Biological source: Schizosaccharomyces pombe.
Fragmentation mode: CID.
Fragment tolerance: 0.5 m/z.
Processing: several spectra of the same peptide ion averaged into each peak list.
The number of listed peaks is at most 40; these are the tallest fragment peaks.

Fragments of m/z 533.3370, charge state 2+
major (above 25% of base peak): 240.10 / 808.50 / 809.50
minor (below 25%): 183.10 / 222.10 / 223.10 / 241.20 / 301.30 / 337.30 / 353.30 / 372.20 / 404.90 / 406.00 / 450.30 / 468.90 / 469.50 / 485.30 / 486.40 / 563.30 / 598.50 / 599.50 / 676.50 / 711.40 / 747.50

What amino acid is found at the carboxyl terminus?
That is lysine (K).

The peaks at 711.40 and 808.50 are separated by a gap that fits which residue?
Spacing 97.10 -> proline (P), residue mass 97.05.

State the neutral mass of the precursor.
Evaluating 2 × (m/z − 1.00728) gives 1064.659 Da.

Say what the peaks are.
301.30: y3; 372.20: y4; 485.30: y5; 598.50: y6; 711.40: y7; 808.50: y8; 404.90: y8++; 468.90: y9++; 240.10: b2-H2O; 450.30: b4-H2O; 563.30: b5-H2O; 676.50: b6-H2O; 747.50: b7-H2O; 486.40: y5 iso1; 599.50: y6 iso1; 809.50: y8 iso1

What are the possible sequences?
EKPILLAGPK - 0.99

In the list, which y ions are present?
y3, y4, y5, y6, y7, y8 and y9.

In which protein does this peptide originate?
Probable pyruvate decarboxylase Pdc101 (pdc101, Q92345), residues 216 to 225.

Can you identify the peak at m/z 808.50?
m/z 808.50 is y8: the last 8 residues (PILLAGPK), charge 1+.